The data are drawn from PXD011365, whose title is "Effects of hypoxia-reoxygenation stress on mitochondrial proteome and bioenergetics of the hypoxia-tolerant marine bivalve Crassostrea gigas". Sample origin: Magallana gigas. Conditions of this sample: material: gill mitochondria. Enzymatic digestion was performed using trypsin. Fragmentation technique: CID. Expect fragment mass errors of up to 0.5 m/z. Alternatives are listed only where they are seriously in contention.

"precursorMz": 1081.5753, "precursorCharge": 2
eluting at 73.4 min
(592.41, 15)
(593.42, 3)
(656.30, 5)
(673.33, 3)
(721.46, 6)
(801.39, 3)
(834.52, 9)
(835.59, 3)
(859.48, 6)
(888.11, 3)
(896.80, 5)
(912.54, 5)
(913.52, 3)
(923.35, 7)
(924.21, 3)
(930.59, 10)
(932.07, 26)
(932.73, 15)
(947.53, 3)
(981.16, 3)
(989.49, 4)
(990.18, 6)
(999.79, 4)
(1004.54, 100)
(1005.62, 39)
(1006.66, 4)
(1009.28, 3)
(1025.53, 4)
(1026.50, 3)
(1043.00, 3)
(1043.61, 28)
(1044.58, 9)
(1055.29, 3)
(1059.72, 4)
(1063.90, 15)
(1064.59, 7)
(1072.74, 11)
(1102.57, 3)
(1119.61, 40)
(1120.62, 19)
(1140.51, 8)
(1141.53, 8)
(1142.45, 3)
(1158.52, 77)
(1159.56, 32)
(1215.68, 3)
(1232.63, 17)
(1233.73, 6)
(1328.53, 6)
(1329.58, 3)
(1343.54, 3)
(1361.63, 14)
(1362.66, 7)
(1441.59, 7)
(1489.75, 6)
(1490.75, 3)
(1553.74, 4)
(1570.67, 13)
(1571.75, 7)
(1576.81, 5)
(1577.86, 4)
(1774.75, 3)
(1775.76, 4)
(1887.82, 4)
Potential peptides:
1. ALDANTSKELN[Deamidated]GILEGFLQK - 0.99
Modified residues: deamidation on N11
Share of listed intensity explained: 82%
Bond coverage: 13 of 19
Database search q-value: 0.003
Precursor neutral mass: 2161.136 Da
Order not shown by the fragments: A1-L2, A4-T6, G16-L18, Q19-K20
Fragment annotation:
592.41	y5
593.42	y5+i
656.30	b7-NH3
673.33	b7
721.46	y6
801.39	b8
834.52	y7
835.59	y7+i
912.54	b9-H2O
930.59	b9 or y8-NH3
932.07	y17^2
947.53	y8
989.49	y18^2
1004.54	y9
1005.62	y9+i
1025.53	b10-H2O
1043.61	b10
1044.58	b10+i
1072.74	parent-H2O^2
1102.57	y10-NH3
1119.61	y10
1120.62	y10+i
1140.51	b11-H2O
1158.52	b11
1159.56	b11+i
1232.63	y11
1233.73	y11+i
1328.53	b13
1329.58	b13+i
1361.63	y12
1362.66	y12+i
1441.59	b14
1489.75	y13
1490.75	y13+i
1553.74	b15-NH3
1570.67	b15
1571.75	b15+i
1576.81	y14
1577.86	y14+i
1887.82	b18